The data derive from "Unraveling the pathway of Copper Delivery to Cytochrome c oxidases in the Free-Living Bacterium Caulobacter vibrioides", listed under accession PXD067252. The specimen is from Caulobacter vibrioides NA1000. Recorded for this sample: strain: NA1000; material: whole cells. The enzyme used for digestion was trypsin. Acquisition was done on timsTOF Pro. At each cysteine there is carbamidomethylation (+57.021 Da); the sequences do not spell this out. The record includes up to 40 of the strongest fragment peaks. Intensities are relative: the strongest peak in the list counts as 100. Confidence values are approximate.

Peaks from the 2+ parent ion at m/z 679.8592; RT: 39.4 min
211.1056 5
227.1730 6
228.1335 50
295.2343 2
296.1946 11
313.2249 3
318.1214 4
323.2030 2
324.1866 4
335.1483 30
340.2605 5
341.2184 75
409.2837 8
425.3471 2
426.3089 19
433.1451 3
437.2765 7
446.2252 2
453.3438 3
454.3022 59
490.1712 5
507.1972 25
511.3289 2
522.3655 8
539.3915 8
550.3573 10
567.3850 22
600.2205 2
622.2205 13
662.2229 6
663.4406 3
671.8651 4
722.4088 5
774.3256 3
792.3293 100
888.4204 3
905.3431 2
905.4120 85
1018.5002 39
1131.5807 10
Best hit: LNIIIIGDGDCR, 98%
Modified residues: only the fixed ones | Calculated monoisotopic mass: 1357.7024 Da | Precursor error: +1.1 ppm | Backbone bonds with an ion: 7 of 11 | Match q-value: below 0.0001 | Protein match: Glycosyltransferase (CCNA_00466, A0A0H3C5G9) | Residues: 264-275 | Taxon: Caulobacter vibrioides | Observed mass: 1357.704 Da | Order taken from the database: L1-N2, I6-G7, G9-D10, C11-R12
Ions assigned:
335.1483,y2
507.1972,y4
622.2205,y5
792.3293,y7
905.4120,y8
1018.5002,y9
1131.5807,y10
228.1335,b2
341.2184,b3
454.3022,b4
567.3850,b5
318.1214,y2-NH3
433.1451,y3-NH3
490.1712,y4-NH3
662.2229,y6-NH3
774.3256,y7-H2O
211.1056,b2-NH3
437.2765,b4-NH3
550.3573,b5-NH3
663.4406,b6-NH3
313.2249,a3
426.3089,a4
539.3915,a5
227.1730,internal-II
340.2605,internal-III
453.3438,internal-IIII